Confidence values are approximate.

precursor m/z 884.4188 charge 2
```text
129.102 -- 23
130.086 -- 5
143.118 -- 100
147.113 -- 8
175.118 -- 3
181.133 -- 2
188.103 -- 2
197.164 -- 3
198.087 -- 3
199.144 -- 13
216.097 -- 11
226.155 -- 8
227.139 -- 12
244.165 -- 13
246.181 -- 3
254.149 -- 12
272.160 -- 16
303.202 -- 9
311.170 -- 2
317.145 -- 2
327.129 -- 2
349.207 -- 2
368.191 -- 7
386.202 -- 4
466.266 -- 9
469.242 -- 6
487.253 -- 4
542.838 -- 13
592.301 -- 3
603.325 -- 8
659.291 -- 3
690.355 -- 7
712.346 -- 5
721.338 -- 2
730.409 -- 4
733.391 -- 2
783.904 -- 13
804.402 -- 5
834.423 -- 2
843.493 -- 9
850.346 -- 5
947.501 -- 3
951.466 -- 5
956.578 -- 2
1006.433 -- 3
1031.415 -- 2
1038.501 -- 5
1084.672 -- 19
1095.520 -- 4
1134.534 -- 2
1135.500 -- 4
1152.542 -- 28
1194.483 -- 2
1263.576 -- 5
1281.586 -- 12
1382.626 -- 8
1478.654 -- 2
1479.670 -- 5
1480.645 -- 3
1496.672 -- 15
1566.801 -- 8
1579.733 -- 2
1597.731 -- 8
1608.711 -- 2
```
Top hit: (cam)-ITNTEGGSFNSHYGVK
Estimated probability: 0.80
Identified fragments:
- y1, 147.113
- y2, 246.181
- y3, 303.202
- y4, 466.266
- y5, 603.325
- y6, 690.355
- y7, 804.402
- y8, 951.466
- y9, 1038.501
- y10, 1095.520
- y11, 1152.542
- y12, 1281.586
- y13, 1382.626
- y14, 1496.672
- y15, 1597.731
- b2, 272.160
- b3, 386.202
- b4, 487.253
- y1-18, 129.102
- y1-17, 130.086
- y11-18, 1134.534
- y12-18, 1263.576
- y14-18, 1478.654
- b2-18, 254.149
- b3-18, 368.191
- b4-18, 469.242
- a1, 143.118
- a2, 244.165
- TN-28 internal, 188.103
- TN-18 internal, 198.087
- TN internal, 216.097
- TNT internal, 317.145

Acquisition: In terms of species, the sample is from Escherichia coli. Proteolytic enzyme: trypsin. Instrument = Q Exactive; fragmentation = HCD.